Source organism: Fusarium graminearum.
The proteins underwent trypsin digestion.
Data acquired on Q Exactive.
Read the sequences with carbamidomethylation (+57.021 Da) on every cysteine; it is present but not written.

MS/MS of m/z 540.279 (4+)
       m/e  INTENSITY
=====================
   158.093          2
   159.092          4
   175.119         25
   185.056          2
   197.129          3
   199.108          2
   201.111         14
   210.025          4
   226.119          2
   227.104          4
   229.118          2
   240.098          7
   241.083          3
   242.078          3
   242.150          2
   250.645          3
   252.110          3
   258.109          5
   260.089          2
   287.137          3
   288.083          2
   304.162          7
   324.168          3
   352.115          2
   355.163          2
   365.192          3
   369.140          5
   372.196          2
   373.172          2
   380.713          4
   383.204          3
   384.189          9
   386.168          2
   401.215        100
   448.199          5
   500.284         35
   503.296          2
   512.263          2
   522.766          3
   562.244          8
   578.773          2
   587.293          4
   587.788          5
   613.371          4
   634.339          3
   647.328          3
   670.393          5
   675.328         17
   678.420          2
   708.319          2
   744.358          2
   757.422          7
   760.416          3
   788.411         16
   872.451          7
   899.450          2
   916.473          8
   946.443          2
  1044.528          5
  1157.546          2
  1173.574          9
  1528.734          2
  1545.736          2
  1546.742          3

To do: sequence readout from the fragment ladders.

Given a precursor m/z of 540.279 and a charge of 4+, the neutral mass equals 2157.087 Da.

Beginning at water plus a proton (19.018), read the y ions from the C-terminus:
y1 175.119: +156.101 = R
y2 304.162: +129.043 = E
y3 401.215: +97.053 = P
y4 500.284: +99.069 = V
y5 613.371: +113.087 = L/I
y6 670.393: +57.022 = G
y7 757.422: +87.029 = S
y8 872.451: +115.029 = D
The whole peptide (MH+) lies 1285.64 above the last y ion, matching unidentified residues

In the b series, reading runs from the N-terminus and begins at a proton (1.007):
b 448.199: +447.192 = unidentified residues
b 562.244: +114.045 = N
b 675.328: +113.084 = L/I
b 788.411: +113.083 = L/I
b 916.473: +128.062 = Q
b 1044.528: +128.055 = Q
b 1173.574: +129.046 = E
b 1545.736: +372.162 = possibly W + W

Joining the ladders at b 1173.574 and y 872.451: 113.08 = L/I

These singly charged ions give only part of the sequence: {447.192}NLLQQELDSGLVPER. I and L are not distinguished.

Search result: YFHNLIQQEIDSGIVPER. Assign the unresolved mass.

YFH weighs 447.191, for the gap of 447.192.
Peptide mass: 2157.085 Da (calculated).

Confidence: 99%
Ions assigned: y3 at 401.215; y4 at 500.284; y1 at 175.119; b5 at 675.328; b6 at 788.411; y3²⁺ at 201.111; b9 at 1173.574; y3-NH3 at 384.189; b7 at 916.473; b4 at 562.244; int. QE-H2O at 240.098; y8 at 872.451; y2 at 304.162; y7 at 757.422; b8 at 1044.528; int. QE at 258.109; b3 at 448.199; y6 at 670.393; y5 at 613.371; b9²⁺ at 587.293; int. PE at 227.104; y3-H2O at 383.204; a5 at 647.328; int. HN at 252.110; y4²⁺ at 250.645; b8²⁺ at 522.766; int. DSG-H2O at 242.078; y2-NH3 at 287.137; b13+i at 1546.742; int. HNL at 365.192; a6 at 760.416; int. VP at 197.129; b13 at 1545.736; int. FHNL at 512.263; int. PE-CO at 199.108; int. QQE at 386.168; int. DSG at 260.089; int. IQ at 242.150; b9-NH3²⁺ at 578.773; y1-NH3 at 158.093; b7-NH3 at 899.450; int. ID at 229.118; int. IDSG at 373.172